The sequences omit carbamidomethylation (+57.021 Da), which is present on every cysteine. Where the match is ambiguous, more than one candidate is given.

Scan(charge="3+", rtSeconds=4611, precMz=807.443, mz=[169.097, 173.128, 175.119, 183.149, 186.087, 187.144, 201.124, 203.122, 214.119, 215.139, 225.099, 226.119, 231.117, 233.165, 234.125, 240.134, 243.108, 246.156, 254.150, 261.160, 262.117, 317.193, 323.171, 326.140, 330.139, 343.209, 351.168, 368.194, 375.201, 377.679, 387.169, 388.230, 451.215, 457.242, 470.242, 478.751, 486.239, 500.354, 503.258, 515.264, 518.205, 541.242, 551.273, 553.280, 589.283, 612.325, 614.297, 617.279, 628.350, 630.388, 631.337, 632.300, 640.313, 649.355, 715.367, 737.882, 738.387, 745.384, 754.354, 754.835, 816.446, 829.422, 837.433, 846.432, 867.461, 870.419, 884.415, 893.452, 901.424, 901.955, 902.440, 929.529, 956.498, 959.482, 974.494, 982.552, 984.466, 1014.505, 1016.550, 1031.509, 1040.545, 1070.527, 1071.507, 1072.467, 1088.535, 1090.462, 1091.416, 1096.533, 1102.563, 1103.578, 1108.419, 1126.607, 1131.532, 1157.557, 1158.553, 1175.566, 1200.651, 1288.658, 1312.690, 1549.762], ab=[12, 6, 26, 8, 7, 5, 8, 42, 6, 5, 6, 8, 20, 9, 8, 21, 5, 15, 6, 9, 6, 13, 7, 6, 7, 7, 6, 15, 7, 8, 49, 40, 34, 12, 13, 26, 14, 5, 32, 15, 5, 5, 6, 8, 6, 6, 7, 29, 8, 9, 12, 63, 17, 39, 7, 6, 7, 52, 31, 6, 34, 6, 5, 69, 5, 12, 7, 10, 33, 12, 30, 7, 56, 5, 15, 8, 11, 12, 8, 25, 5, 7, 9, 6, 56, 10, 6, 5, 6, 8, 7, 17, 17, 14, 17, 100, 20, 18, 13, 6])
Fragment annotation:
- y1 +R, 175.119
- y2 +A, 246.156
- y3 +P, 343.209
- y5 +CK, 631.337
- y8 +PID, 956.498
- y8^2, 478.751
- y10 +GL, 1126.607
- y11 +W, 1312.690
- y17^2, 982.552
- b2 +VN, 214.119
- b4 +KD, 457.242
- y8-17^2, 470.242
Shortlist:
  VNKDPISLLQWGLPIDCKPAR (probable)
Explained intensity: 13%; Bonds covered: 9 of 20; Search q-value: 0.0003; Species: Ectocarpus siliculosus; Observed mass: 2419.307 Da
Looks chimeric with: VMPAAM[+15.9949]PGVNFLSGGQTLEDAAAR (3+), giving b2 231.117, y3 317.193, y4 388.230, y5 503.258, b6 617.279, y6 632.300, y7 745.384, y8 846.432, b9 870.419, y9 974.494, b10 984.466, y10 1031.509, y11 1088.535, b11 1131.532, y12 1175.566, y13 1288.658, y15 1549.762

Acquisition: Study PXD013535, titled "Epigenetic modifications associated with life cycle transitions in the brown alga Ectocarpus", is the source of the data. Organism(s): Ectocarpus siliculosus. The sample: strain: Ec32; material: histones from isolated nuclei; extract: acid-extracted histones, SDS-PAGE gel band, protease digest. Cleaved with trypsin. The instrument was Q Exactive HF-X, and the fragmentation method was HCD.